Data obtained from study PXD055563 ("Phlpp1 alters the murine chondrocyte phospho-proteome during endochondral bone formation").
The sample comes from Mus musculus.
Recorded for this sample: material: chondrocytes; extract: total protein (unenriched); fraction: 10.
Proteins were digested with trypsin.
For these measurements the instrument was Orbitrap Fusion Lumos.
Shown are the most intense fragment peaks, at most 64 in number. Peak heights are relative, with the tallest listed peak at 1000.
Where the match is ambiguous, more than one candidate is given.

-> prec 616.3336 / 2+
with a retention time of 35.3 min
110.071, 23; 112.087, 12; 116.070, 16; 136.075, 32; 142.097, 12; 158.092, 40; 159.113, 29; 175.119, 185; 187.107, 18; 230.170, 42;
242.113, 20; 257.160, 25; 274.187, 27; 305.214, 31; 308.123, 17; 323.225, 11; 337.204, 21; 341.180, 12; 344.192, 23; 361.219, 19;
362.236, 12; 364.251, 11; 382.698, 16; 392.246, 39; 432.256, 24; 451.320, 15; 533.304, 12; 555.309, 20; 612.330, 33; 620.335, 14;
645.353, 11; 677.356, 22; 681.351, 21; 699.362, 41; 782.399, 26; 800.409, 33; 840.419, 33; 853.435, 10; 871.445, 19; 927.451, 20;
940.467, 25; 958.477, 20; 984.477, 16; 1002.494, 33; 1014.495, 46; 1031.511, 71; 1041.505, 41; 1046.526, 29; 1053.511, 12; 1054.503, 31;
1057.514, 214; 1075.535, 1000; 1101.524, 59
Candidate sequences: {"[+304.2071]-SYGSTASVR": "99%"}
Molecular formula: C46[13C]7H87N13[15N]2O18; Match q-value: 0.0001; Precursor neutral mass: 1230.653 Da
Peak identities: imm(R-17) (112.087), imm(Y) (136.075), y1-17 (158.092), y1 (175.119), y2-17 (257.160), y2 (274.187), whole tag (305.214), internal-YGS (308.123), y3-17 (344.192), y3 (361.219), a1 (364.251), b1 (392.246), y4 (432.256), y5 (533.304), b2 (555.309), b3 (612.330), y6 (620.335), y7 (677.356), b4-18 (681.351), b4 (699.362), b5-18 (782.399), b5 (800.409), y8 (840.419), b6-18 (853.435), b6 (871.445), b7-18 (940.467), b7 (958.477)